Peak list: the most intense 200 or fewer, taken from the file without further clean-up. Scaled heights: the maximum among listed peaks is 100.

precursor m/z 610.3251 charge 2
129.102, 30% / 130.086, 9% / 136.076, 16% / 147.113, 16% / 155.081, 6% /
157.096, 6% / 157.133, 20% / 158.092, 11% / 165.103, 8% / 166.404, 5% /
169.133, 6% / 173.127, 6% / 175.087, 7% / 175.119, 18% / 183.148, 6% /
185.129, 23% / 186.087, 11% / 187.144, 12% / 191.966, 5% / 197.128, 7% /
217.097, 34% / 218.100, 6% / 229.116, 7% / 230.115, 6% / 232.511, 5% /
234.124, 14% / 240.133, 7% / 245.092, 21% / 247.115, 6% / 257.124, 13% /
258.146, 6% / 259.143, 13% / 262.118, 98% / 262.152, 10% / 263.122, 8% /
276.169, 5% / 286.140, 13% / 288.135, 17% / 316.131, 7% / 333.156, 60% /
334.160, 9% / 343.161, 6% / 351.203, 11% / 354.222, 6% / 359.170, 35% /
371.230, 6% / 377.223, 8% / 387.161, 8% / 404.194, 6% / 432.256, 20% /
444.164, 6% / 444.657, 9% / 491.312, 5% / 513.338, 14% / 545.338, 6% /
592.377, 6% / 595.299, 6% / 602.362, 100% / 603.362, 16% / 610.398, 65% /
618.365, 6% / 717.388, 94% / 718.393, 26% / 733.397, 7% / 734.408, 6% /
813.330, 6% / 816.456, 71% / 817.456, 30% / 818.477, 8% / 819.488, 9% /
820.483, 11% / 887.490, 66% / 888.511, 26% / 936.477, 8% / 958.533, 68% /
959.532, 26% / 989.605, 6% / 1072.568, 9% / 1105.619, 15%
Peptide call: FNAAVDGLGVTR
How sure: 0.99
Mods: none; Share of listed intensity explained: 63%; Bonds covered: 10 of 11; Taxon: Cupriavidus metallidurans; Precursor neutral mass: 1218.636 Da
Fragment ions: 175.119: y1, 276.169: y2, 432.256: y4, 545.338: y5, 602.362: y6, 717.388: y7, 816.456: y8, 887.490: y9, 958.533: y10, 1072.568: y11, 262.118: b2, 333.156: b3, 404.194: b4, 158.092: y1-NH3, 259.143: y2-NH3, 245.092: b2-NH3, 316.131: b3-NH3, 234.124: a2, 129.102: GV-CO internal, 157.096: GV internal, 186.087: NA internal, 240.133: GVT-H2O internal, 257.124: NAA internal, 258.146: GVT internal, 286.140: AVD internal, 343.161: AVDG internal, 371.230: LGVT internal, 263.122: b2 isotope, 334.160: b3 isotope, 603.362: y6 isotope, 718.393: y7 isotope, 817.456: y8 isotope, 959.532: y10 isotope

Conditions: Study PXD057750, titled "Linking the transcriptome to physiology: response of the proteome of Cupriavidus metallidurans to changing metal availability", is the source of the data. The sample analysed here came from Cupriavidus metallidurans CH34. Experimental condition: medium: Tris-buffered mineral salt medium with sodium gluconate. The proteins had been digested by trypsin. Spectra from Orbitrap Exploris 480, fragmentation method HCD.